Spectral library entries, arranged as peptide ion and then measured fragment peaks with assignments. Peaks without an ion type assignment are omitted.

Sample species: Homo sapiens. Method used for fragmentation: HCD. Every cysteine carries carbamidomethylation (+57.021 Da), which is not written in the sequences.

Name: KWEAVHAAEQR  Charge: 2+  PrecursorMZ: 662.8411
110.071; 156 = imm. H | 159.091; 203 = imm. W | 175.119; 398 = y1 | 298.154; 187 = b2-NH3 | 303.177; 430 = y2 | 387.164; 146 = WEA internal | 444.223; 98 = b3 | 503.255; 185 = y4 | 505.753; 102 = y9^2 | 574.294; 395 = y5 |
590.278; 95 = y10-NH3^2 | 598.793; 364 = y10^2 | 614.328; 153 = b5 | 653.833; 367 = prec-H2O^2 | 711.351; 1000 = y6 | 751.386; 111 = b6 | 810.419; 365 = y7 | 881.457; 533 = y8 | 1010.499; 786 = y9 | 1196.581; 324 = y10
How sure: 99%

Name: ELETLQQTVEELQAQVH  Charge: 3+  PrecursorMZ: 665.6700
101.071; 306 = imm. Q | 102.055; 492 = a1 | 110.072; 364 = imm. H | 156.077; 845 = y1 | 173.128; 371 = TV-CO internal | 201.123; 355 = TV internal | 215.139; 910 = a2 | 225.124; 460 = b2-H2O | 229.118; 241 = VE internal | 242.149; 158 = LQ internal |
243.133; 323 = b2 | 255.145; 383 = y2 | 259.092; 337 = EE internal | 330.166; 282 = TVE internal | 383.202; 151 = y3 | 454.238; 1000 = y4 | 455.216; 414 = b4-H2O | 565.274; 458 = y5-NH3 | 568.288; 281 = b5-H2O | 582.296; 425 = y5 |
586.308; 227 = b5 | 695.382; 380 = y6 | 824.414; 337 = y7 | 925.459; 235 = b8-H2O | 935.455; 258 = y8-H2O | 953.477; 630 = y8
How sure: 99%

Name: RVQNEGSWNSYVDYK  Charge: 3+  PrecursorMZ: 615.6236
129.102; 192 = y1-H2O | 130.086; 109 = y1-NH3 | 136.076; 237 = imm. Y | 147.113; 175 = y1 | 159.092; 1000 = imm. W | 202.082; 74 = NS internal | 223.108; 102 = SY-CO internal | 251.103; 100 = SY internal | 256.177; 132 = b2 | 292.166; 100 = y2-H2O |
301.129; 73 = WN internal | 310.176; 920 = y2 | 378.165; 110 = YVD internal | 384.235; 369 = b3 | 425.203; 320 = y3 | 470.224; 83 = b8-H2O^2 | 470.285; 72 = a4 | 498.279; 426 = b4 | 524.272; 276 = y4 | 599.326; 141 = a5 |
627.321; 313 = b5 | 684.343; 534 = b6 | 687.336; 251 = y5 | 743.380; 268 = a7 | 753.364; 406 = b7-H2O | 771.374; 769 = b7 | 774.366; 379 = y6 | 870.400; 72 = y7-H2O | 871.386; 203 = y7-NH3 | 888.411; 278 = y7 |
929.460; 109 = a8 | 957.452; 128 = b8
How sure: 99%

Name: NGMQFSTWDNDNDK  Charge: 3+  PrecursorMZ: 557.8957
101.071; 105 = imm. Q | 104.053; 129 = imm. M | 120.081; 766 = imm. F | 129.102; 254 = y1-H2O | 130.086; 90 = y1-NH3 | 147.113; 207 = y1 | 159.092; 1000 = imm. W | 172.071; 151 = b2 | 230.077; 74 = DN internal | 260.107; 73 = MQ internal |
262.140; 91 = y2 | 303.112; 182 = b3 | 376.183; 136 = y3 | 431.172; 107 = b4 | 491.209; 112 = y4 | 605.252; 219 = y5 | 703.255; 90 = y6-NH3 | 720.278; 542 = y6 | 906.356; 212 = y7 | 1007.401; 76 = y8
How sure: 99%